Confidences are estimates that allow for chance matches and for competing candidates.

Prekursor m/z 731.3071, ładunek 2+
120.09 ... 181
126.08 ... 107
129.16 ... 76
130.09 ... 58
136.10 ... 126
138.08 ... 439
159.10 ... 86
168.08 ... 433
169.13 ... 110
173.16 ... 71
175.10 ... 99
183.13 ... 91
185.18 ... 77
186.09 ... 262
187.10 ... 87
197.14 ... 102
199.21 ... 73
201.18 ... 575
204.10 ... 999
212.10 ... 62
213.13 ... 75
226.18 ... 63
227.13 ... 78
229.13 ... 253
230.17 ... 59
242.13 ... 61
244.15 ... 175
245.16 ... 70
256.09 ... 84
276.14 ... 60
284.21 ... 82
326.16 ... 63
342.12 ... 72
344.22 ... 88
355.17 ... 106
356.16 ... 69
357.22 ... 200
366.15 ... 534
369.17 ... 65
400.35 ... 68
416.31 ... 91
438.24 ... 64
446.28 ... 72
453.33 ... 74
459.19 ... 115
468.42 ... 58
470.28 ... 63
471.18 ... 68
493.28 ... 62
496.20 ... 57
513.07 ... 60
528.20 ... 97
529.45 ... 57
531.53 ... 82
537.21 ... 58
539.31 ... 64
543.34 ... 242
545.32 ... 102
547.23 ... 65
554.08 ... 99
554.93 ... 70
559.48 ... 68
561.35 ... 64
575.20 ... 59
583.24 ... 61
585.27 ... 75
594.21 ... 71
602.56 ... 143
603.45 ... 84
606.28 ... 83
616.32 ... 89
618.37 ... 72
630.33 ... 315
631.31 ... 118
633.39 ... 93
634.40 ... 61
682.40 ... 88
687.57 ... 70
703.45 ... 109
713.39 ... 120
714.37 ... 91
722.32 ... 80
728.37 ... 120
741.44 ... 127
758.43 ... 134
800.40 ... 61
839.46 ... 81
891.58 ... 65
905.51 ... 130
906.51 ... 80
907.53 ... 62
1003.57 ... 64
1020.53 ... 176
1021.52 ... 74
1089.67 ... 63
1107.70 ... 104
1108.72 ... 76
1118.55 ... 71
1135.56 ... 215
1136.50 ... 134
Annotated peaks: 120.09 F immonium | 159.10 W immonium | 175.10 y1 | 201.18 a2 | 229.13 b2 | 244.15 y2-H3PO4 | 326.16 b3-H2O | 342.12 y2 | 344.22 b3 | 357.22 y3-H3PO4 | 438.24 y3-NH3 | 459.19 b4 | 543.34 y4-H3PO4 | 606.28 b5 | 630.33 y5-H3PO4 | 631.31 y5-H3PO4 13C | 682.40 precursor-H3PO4 2+ | 722.32 precursor-H2O 2+ | 728.37 y5 | 758.43 y6-H3PO4 | 905.51 y7-H3PO4 | 906.51 y7-H3PO4 13C | 1003.57 y7 | 1020.53 y8-H3PO4 | 1021.52 y8-H3PO4 13C | 1118.55 y8 | 1135.56 y9-H3PO4 | 1136.50 y9-H3PO4 13C
Putative peptide: DLDDFQSWLS(+79.97)R
Certainty: very high
PTMs: phosphorylation on S10; Cleavages seen: 7 of 10; From protein: Spectrin beta chain, non-erythrocytic 1 (SPTBN1, Q01082); Residues: 1070-1080; Organism: Homo sapiens; Measured neutral mass: 1460.600 Da; Residues the ladder does not order: D1-L2, S7-L9

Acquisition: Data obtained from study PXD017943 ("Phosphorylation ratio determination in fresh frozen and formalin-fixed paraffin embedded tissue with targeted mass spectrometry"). In terms of species, the sample is from Homo sapiens. Tandem mass spectra were obtained on Orbitrap Fusion Lumos. Fragment tolerance: 0.5 m/z.